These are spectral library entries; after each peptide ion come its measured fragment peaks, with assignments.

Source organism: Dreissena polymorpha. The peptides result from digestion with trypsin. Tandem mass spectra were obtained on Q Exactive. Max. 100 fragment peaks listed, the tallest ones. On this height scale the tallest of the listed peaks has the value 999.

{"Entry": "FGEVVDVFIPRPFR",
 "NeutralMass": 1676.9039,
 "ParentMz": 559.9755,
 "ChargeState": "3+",
 "mz_array": [120.081, 127.087, 129.102, 132.081, 136.076, 141.102, 147.113, 155.118, 158.092, 171.149, 175.119, 177.102, 183.113, 183.149, 187.071, 187.107, 187.145, 200.139, 201.123, 205.097, 211.107, 215.102, 226.118, 228.133, 229.118, 233.165, 235.108, 244.129, 247.143, 261.155, 271.175, 286.139, 306.145, 314.170, 317.216, 326.171, 328.189, 332.193, 334.139, 336.699, 362.171, 364.727, 387.272, 393.243, 403.225, 405.215, 416.289, 419.239, 433.207, 448.273, 461.238, 466.776, 475.260, 477.198, 486.339, 487.336, 496.252, 516.310, 526.284, 530.339, 573.824, 576.271, 601.368, 603.396, 621.333, 623.358, 631.390, 643.321, 650.400, 654.380, 655.369, 672.398, 672.892, 676.375, 678.376, 693.403, 714.447, 728.408, 737.416, 742.384, 765.924, 767.456, 768.452, 779.461, 785.488, 790.377, 863.476, 892.493, 893.517, 895.517, 910.589, 913.547, 915.511, 932.548, 938.586, 952.526, 1014.576, 1129.614, 1146.633, 1228.687],
 "intensity_array": [999, 57, 120, 15, 80, 42, 21, 64, 19, 67, 200, 130, 145, 17, 75, 53, 17, 366, 107, 294, 15, 86, 46, 109, 57, 21, 15, 21, 45, 40, 16, 71, 22, 92, 19, 23, 16, 16, 202, 47, 64, 37, 17, 23, 17, 19, 21, 52, 15, 18, 19, 47, 42, 21, 56, 20, 53, 555, 21, 52, 296, 16, 78, 18, 17, 380, 133, 78, 49, 21, 172, 83, 229, 40, 22, 97, 40, 16, 133, 79, 303, 15, 49, 18, 114, 19, 18, 90, 16, 18, 51, 17, 74, 46, 21, 35, 21, 51, 20, 21],
 "label": ["imm F", "", "", "", "", "", "", "", "y1-NH3", "", "y1", "a2", "", "", "internal GE", "internal VD-CO", "", "", "internal EV-CO", "b2", "internal EV-H2O", "internal VD", "", "", "internal EV", "", "", "", "internal VF", "", "", "internal GEV", "a3", "internal VVD", "", "", "y5-NH3(2+)", "", "b3", "y5(2+)", "internal DVF", "", "", "y6(2+)", "", "a4", "", "y3", "b4", "", "internal VDVF", "y7(2+)", "", "", "", "", "", "y8(2+)", "", "", "y9(2+)", "", "", "", "b11-H2O(2+)", "y10(2+)", "", "", "", "", "y5-NH3", "y5", "y11(2+)", "", "", "", "", "y12-H2O(2+)", "y12(2+)", "", "y13(2+)", "", "y6-NH3", "", "", "", "", "", "", "", "", "", "y7-NH3", "y7", "", "", "", "y9-NH3", "y9", "y10-NH3"]}
Est. probability: 0.99

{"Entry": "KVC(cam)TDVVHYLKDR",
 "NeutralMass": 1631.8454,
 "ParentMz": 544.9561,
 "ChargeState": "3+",
 "mz_array": [115.087, 116.071, 119.081, 120.081, 127.086, 129.066, 129.102, 130.086, 133.043, 136.076, 141.065, 141.102, 143.081, 147.112, 155.082, 157.108, 158.092, 159.090, 169.097, 169.134, 173.128, 175.119, 183.112, 183.149, 185.092, 185.164, 186.087, 189.087, 197.128, 199.070, 201.123, 209.092, 211.143, 213.086, 215.139, 216.097, 218.150, 225.122, 226.118, 232.110, 233.128, 240.135, 242.149, 243.143, 256.127, 258.144, 260.106, 284.123, 288.201, 305.091, 373.191, 377.110, 386.203, 387.190, 416.226, 418.239, 447.256, 475.283, 476.179, 492.780, 513.313, 517.299, 525.301, 531.322, 536.301, 555.804, 570.336, 589.296, 590.317, 598.964, 617.363, 618.359, 619.301, 623.344, 625.326, 631.319, 633.342, 635.316, 694.389, 703.346, 715.376, 717.376, 732.382, 733.391, 752.875, 753.382, 758.394, 774.425, 785.415, 789.411, 802.426, 816.412, 829.442, 831.451, 845.468, 846.475, 859.434, 868.457, 873.505, 930.510],
 "intensity_array": [41, 31, 31, 146, 185, 30, 999, 125, 44, 266, 29, 108, 31, 185, 30, 29, 54, 35, 44, 34, 34, 589, 100, 107, 63, 53, 31, 30, 105, 36, 138, 138, 34, 122, 96, 109, 39, 36, 107, 149, 108, 48, 31, 54, 48, 57, 118, 52, 147, 41, 32, 101, 42, 38, 142, 40, 39, 45, 61, 45, 61, 37, 48, 137, 151, 34, 54, 61, 60, 50, 48, 60, 36, 40, 52, 121, 58, 198, 239, 112, 60, 55, 127, 228, 36, 48, 40, 41, 61, 96, 55, 48, 51, 301, 53, 217, 37, 45, 37, 115],
 "label": ["", "", "", "", "", "", "", "", "imm C(cam)", "imm Y", "", "", "", "", "", "y1-H2O", "y1-NH3", "", "", "", "", "y1", "", "", "", "", "", "", "", "", "", "", "b2-NH3", "", "", "", "", "", "", "", "", "", "", "", "", "", "", "", "", "", "", "internal C(cam)TD", "", "", "y6(2+)", "y3", "", "", "internal VC(cam)TD", "", "y4-H2O", "", "", "y4", "", "", "", "", "", "", "", "", "", "y10(2+)", "", "", "", "", "y5", "b6", "", "", "", "", "y12(2+)", "y12(2+) isotope", "", "", "", "", "b7", "", "", "y6", "", "", "", "", "", "y7"]}
Est. probability: 0.99

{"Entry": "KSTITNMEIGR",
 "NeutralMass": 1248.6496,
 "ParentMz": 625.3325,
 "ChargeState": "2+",
 "mz_array": [101.071, 101.108, 102.055, 110.071, 112.088, 120.082, 127.086, 129.103, 130.086, 133.043, 136.076, 143.494, 147.113, 152.071, 157.134, 173.092, 175.119, 178.050, 185.092, 185.129, 187.144, 198.124, 199.108, 203.104, 212.103, 213.308, 213.331, 216.097, 216.135, 228.134, 232.140, 239.101, 244.165, 324.154, 345.224, 402.269, 542.269, 588.331, 616.320, 617.309, 649.293, 655.347, 663.315, 698.388, 719.355, 726.391, 811.482, 820.398, 839.472, 908.502, 926.504, 933.485, 1034.532, 1077.559, 1103.561, 1104.548, 1121.564],
 "intensity_array": [181, 45, 54, 200, 38, 102, 61, 999, 156, 44, 212, 37, 277, 44, 38, 153, 232, 310, 118, 44, 51, 52, 36, 120, 38, 52, 176, 34, 40, 51, 56, 40, 33, 62, 104, 34, 68, 33, 66, 39, 51, 58, 37, 41, 48, 321, 35, 372, 186, 44, 107, 162, 231, 57, 40, 50, 404],
 "label": ["", "a1", "imm E", "", "imm R-NH3", "", "", "", "", "", "", "", "", "", "", "", "y1", "", "", "", "", "b2-H2O", "b2-NH3", "", "", "", "", "", "b2", "", "y2", "", "", "", "y3", "", "", "", "", "", "", "", "", "", "y6", "", "", "y7", "", "", "", "y8", "y9", "", "y10-H2O", "y10-NH3", "y10"]}
Est. probability: 0.99